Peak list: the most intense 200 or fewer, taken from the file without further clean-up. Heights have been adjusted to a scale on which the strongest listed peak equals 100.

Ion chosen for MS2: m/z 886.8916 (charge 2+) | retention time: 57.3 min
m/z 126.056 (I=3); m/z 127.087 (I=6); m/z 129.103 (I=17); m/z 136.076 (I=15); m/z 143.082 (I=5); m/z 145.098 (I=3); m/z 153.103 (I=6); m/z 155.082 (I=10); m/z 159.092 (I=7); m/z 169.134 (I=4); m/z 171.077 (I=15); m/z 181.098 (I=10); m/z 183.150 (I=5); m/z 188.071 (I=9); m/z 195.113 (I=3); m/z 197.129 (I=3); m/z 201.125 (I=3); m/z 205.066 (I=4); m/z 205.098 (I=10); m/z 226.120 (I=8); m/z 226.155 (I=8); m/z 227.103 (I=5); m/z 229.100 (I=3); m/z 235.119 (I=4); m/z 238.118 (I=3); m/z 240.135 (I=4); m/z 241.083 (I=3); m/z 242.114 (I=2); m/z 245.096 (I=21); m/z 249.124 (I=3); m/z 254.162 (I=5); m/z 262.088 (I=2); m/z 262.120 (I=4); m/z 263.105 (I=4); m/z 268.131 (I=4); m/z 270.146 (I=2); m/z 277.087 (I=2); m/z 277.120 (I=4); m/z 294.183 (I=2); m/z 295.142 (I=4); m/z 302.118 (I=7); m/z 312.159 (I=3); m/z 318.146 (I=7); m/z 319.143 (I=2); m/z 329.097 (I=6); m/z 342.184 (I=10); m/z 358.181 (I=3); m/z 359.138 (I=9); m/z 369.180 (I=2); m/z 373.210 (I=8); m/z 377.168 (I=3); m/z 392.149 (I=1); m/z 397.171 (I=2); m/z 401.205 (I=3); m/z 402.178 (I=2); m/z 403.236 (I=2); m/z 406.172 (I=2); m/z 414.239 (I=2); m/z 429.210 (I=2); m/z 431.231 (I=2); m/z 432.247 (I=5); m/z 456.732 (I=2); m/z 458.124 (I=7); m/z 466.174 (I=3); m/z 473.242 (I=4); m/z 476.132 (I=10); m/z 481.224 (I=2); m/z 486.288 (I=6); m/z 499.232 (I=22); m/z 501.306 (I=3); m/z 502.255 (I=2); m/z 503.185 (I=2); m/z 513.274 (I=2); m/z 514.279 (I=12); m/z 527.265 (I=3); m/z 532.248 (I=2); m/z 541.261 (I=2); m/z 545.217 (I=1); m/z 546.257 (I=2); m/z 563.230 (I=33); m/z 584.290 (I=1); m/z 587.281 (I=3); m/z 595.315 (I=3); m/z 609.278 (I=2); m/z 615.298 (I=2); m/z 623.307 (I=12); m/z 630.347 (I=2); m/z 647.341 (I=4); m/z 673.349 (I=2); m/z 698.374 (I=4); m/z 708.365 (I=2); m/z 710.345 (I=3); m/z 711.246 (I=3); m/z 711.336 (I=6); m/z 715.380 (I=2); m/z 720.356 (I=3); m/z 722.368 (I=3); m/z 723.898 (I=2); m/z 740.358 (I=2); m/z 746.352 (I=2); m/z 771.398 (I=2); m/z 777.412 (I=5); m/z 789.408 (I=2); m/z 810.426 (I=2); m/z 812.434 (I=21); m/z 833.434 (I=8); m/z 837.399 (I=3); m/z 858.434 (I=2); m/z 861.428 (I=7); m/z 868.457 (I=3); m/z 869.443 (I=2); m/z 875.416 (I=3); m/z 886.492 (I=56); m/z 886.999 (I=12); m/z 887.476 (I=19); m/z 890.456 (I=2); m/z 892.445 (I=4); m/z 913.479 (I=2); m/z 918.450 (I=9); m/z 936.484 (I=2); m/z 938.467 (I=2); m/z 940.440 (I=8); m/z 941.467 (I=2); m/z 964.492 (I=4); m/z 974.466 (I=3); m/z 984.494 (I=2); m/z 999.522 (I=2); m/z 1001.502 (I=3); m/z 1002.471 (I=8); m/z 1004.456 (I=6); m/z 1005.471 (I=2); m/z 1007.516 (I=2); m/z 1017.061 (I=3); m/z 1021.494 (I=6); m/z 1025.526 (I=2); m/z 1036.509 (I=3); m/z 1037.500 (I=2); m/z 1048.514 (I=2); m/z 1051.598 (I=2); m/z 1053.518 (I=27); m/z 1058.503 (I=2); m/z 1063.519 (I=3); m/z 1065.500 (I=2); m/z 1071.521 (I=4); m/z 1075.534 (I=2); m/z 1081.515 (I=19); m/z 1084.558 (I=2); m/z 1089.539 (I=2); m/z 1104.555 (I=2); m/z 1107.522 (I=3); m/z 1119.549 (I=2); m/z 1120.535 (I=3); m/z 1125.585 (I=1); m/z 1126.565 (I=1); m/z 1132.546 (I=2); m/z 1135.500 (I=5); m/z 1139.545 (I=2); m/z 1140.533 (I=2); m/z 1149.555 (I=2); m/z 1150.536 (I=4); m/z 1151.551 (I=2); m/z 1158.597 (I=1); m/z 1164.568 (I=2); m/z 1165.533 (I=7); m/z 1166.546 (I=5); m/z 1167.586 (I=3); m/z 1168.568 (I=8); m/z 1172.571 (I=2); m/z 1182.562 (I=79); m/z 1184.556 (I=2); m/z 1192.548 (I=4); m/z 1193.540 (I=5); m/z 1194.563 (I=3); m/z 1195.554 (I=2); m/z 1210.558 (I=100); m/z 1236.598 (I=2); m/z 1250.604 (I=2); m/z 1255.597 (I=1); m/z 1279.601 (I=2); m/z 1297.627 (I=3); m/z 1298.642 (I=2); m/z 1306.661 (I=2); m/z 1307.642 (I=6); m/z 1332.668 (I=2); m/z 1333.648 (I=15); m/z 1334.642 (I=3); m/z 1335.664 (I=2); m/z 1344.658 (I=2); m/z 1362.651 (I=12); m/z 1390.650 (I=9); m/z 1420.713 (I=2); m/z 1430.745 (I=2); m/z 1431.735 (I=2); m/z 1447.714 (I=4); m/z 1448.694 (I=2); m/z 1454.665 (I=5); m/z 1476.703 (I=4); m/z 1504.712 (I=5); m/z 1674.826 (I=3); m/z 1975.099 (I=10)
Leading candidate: RPPYPSYGYEPM[Oxidation]GGW - 0.99
Molecular formula: C83H109N19O23S; Error: +1.2 ppm; Explained intensity: 35%; Bonds covered: 10 of 14; Organism: Homo sapiens; Precursor neutral mass: 1771.769 Da; Residues the ladder does not order: R1-P2, P3-Y4, P5-Y7
Identified fragments: 136.076 -> Y immonium | 159.092 -> W immonium | 205.098 -> y1 | 254.162 -> b2 | 262.088 -> int(M[Oxidation]GG) | 262.120 -> y2 | 302.118 -> int(PM[Oxidation]G) | 319.143 -> y3 | 359.138 -> int(PM[Oxidation]GG) | 402.178 -> y4-CH4SO | 466.174 -> y4 | 499.232 -> y5-CH4SO | 514.279 -> b4 | 541.261 -> b9²⁺ | 563.230 -> y5 | 833.434 -> a7 | 861.428 -> b7 | 890.456 -> a8 | 918.450 -> b8 | 1053.518 -> a9 | 1081.515 -> b9 | 1182.562 -> a10 | 1192.548 -> b10-H2O | 1193.540 -> b10-NH3 | 1210.558 -> b10 | 1390.650 -> b12-CH4SO

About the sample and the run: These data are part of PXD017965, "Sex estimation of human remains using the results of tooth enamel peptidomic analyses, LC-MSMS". The sample was sourced from Homo sapiens. The sample: material: tooth enamel (archaeological remains). Enzyme: none (no digestion step). Instrument = Q Exactive.